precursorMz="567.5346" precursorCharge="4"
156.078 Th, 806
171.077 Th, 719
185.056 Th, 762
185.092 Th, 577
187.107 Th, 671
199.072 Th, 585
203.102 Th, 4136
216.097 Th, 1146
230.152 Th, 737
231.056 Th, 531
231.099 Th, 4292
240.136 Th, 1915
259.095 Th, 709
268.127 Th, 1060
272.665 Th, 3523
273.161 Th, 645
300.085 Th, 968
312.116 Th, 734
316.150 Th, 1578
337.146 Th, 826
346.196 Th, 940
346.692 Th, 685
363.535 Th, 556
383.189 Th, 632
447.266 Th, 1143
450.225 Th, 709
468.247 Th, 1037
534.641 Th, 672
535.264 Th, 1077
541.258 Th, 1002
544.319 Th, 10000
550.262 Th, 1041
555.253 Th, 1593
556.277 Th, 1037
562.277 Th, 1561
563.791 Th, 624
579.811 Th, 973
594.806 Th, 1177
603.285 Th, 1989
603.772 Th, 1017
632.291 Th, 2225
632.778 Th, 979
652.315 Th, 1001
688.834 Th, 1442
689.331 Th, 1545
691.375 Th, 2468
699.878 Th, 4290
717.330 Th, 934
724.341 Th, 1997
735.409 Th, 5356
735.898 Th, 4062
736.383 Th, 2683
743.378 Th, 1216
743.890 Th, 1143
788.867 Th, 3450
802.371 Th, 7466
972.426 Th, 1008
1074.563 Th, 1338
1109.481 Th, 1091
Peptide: TNTKESSSHHPGIAEFPSRGK
Confidence: 99%
Mass error: +0.1 ppm | Explained intensity: 41% | Organism: Homo sapiens | Residues whose order the peaks leave open: T1-N2, T3-H9, S18-K21
Fragment annotation:
| m/z | ion |
|---|---|
| 447.266 | y4 |
| 544.319 | y5 |
| 272.665 | y5²⁺ |
| 691.375 | y6 |
| 346.196 | y6²⁺ |
| 579.811 | y11²⁺ |
| 216.097 | b2 |
| 972.426 | b9 |
| 1109.481 | b10 |
| 555.253 | b10²⁺ |
| 603.772 | b11²⁺ |
| 632.291 | b12²⁺ |
| 688.834 | b13²⁺ |
| 724.341 | b14²⁺ |
| 788.867 | b15²⁺ |
| 187.107 | y2-NH3 |
| 1074.563 | y20-H2O²⁺ |
| 199.072 | b2-NH3 |
| 556.277 | b5-H2O |
| 468.247 | internal PGIAE |
| 273.161 | y5²⁺ iso1 |
| 346.692 | y6²⁺ iso1 |
| 689.331 | b13²⁺ iso1 |

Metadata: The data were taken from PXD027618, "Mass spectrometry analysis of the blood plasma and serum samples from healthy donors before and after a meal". Material from Homo sapiens was analysed. Experimental condition: material: blood serum; clinical group: healthy; extract: endogenous peptides (below 10 kDa ultrafiltrate, C18 desalted). Proteolytic digestion was not part of the sample preparation. Spectrometer: Q Exactive HF.